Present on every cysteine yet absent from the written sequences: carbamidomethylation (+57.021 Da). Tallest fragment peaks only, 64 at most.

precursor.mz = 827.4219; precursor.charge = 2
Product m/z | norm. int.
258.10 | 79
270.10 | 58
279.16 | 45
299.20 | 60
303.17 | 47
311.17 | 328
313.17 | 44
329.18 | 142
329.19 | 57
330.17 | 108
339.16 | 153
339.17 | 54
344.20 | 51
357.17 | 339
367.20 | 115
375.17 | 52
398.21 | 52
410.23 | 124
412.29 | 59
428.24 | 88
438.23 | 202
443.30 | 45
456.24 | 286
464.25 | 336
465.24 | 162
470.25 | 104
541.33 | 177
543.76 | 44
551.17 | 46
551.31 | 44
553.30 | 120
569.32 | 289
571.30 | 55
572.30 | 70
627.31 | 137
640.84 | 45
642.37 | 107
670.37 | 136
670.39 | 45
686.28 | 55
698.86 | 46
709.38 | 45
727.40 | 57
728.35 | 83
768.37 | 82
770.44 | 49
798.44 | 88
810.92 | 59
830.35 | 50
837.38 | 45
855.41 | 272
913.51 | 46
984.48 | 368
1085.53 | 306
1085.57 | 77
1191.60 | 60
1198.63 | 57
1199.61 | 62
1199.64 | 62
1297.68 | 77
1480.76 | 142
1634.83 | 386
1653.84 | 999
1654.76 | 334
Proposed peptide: EAGVVLTGAGATYPYGK (confidence 0.99)
Theoretical neutral mass: 1652.8410 Da | Error: -7.1 ppm | Explained intensity: 53% | Bonds covered: 11 of 16 | Neutral mass: 1652.829 Da
Fragment ions: parent = 1653.84, y10 = 984.48, b4 = 357.17, y4 = 464.25, y11 = 1085.53, b6 = 569.32, b5 = 456.24, b5-H2O = 438.23, a6 = 541.33, b4-H2O = 339.16, y5 = 627.31, b7 = 670.37, y3 = 367.20, b9 = 798.44, y6 = 728.35, y13 = 1297.68, y12 isotope = 1199.64, b8 = 727.40, y12 = 1198.63, y14^2 = 698.86, y13-NH3^2 = 640.84, b8-H2O = 709.38, b6-H2O = 551.31

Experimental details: Protease used: trypsin.